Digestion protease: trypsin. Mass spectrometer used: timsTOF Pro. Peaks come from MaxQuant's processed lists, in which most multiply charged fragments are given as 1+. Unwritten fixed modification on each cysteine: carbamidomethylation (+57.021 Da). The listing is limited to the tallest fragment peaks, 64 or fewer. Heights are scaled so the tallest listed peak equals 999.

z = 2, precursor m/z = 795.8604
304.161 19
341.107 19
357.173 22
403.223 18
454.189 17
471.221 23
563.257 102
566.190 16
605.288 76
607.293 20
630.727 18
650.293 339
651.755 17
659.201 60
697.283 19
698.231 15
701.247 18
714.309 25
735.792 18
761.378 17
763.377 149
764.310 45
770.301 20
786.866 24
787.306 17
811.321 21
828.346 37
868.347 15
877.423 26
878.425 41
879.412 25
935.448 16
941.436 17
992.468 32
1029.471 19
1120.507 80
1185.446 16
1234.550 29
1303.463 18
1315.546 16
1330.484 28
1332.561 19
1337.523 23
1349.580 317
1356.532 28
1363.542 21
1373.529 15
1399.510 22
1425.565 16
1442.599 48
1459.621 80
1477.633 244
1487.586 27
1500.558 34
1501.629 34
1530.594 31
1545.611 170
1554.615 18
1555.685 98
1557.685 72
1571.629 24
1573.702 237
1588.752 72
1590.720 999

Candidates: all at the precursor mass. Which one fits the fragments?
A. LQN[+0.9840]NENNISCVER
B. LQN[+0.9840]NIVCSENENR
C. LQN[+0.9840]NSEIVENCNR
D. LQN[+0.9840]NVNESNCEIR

LQN[+0.9840]NENNISCVER, choice A.

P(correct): 95%
Marked peaks: 304.161 y2; 403.223 y3; 563.257 y4; 650.293 y5; 763.377 y6; 877.423 y7; 1120.507 y9; 1234.550 y10; 1349.580 y11; 1477.633 y12; 357.173 b3; 471.221 b4; 714.309 b6; 828.346 b7; 941.436 b8; 1332.561 y11-NH3; 1459.621 y12-H2O; 454.189 b4-NH3; 697.283 b6-NH3; 811.321 b7-NH3; 786.866 precursor-H2O^2; 1590.720 precursor